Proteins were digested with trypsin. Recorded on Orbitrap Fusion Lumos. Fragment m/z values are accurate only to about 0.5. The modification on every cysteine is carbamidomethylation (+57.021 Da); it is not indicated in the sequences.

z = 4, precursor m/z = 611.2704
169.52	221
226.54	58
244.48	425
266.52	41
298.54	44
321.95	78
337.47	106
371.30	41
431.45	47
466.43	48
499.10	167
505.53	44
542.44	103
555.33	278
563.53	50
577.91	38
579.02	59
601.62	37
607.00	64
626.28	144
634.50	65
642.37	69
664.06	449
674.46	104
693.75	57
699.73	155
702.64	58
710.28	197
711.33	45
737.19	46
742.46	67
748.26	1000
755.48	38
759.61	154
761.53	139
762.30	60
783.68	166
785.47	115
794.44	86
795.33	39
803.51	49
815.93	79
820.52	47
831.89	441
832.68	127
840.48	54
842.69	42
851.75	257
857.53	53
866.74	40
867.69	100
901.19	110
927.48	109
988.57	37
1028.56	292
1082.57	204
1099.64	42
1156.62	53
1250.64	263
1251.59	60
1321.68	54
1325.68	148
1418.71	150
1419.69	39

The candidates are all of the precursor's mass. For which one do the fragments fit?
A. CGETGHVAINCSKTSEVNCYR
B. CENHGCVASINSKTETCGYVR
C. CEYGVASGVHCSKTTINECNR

A; CGETGHVAINCSKTSEVNCYR. Looking at matched b and y ions, we get 21 for A, 7 for B and 3 for C.

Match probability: 99%
Explained peaks:
mz,ion
169.52,y2^2
840.48,y6
927.48,y7
1028.56,y8
1156.62,y9
579.02,y9^2
759.61,y12^2
815.93,y13^2
851.75,y14^2
901.19,y15^2
742.46,y19^3
761.53,y20^3
642.37,b6
371.30,b7^2
794.44,b8-H2O
857.53,b16-H2O^2
699.73,y18^3 or b13-NH3^2
607.00,precursor-H2O^4
795.33,b8-H2O 13C